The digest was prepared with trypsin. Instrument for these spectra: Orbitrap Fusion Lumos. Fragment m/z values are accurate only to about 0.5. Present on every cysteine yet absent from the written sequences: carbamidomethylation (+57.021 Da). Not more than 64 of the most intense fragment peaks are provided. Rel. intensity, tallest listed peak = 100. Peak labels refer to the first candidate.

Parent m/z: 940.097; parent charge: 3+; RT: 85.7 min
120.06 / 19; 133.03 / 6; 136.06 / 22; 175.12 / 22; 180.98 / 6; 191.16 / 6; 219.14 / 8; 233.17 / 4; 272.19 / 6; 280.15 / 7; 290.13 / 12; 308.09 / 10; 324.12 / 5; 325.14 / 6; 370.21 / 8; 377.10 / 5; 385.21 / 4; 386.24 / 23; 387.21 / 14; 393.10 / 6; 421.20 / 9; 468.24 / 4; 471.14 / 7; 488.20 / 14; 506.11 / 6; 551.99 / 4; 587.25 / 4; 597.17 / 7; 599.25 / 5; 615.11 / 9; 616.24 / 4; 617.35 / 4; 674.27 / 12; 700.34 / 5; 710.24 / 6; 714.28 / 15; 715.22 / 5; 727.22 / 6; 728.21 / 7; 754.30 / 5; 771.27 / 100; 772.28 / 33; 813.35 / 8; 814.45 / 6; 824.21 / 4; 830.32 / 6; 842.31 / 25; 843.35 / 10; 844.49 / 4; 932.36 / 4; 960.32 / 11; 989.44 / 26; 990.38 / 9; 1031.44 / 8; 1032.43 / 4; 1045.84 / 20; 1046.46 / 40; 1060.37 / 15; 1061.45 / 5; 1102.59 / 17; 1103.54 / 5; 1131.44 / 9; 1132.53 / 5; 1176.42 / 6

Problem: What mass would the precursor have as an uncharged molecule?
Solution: Subtract 1.00728 from the m/z and multiply the result by 3: 2817.269 Da.

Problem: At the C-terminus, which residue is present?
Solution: Arginine (R).

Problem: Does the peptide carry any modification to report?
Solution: No modification to report.

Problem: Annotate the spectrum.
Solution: imm F (120.06), imm Y (136.06), y1 (175.12), y2-H2O (272.19), a3 (280.15), y2 (290.13), b3 (308.09), y3-NH3 (370.21), y7 2+ (386.24), b4 (468.24), y4-NH3 (471.14), y4 (488.20), b5-H2O (597.17), y5-H2O (599.25), b5 (615.11), b5 isotope (616.24), y5 (617.35), y6 (674.27), b6-H2O (710.24), b6 (728.21), y7-NH3 (754.30), y7 (771.27), y7 isotope (772.28), y8 (842.31), y8 isotope (843.35), y9 (989.44), y9 isotope (990.38), y19 2+ (1046.46), y10 (1060.37), y10 isotope (1061.45), y20 2+ (1102.59), y11 (1131.44), y11 isotope (1132.53)

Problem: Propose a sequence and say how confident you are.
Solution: GSYCFIPTERDDVFAAFAPGETPDR
ID confidence: very high, 99%

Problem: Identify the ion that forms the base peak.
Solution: The peak at m/z 771.27 is the ion y7, which here means the last 7 residues (PGETPDR), charge 1+.

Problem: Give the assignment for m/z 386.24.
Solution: The identity of the m/z 386.24 peak is y7 2+: the last 7 residues (PGETPDR), charge 2+.

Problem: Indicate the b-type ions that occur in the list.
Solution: b3, b4, b5 and b6.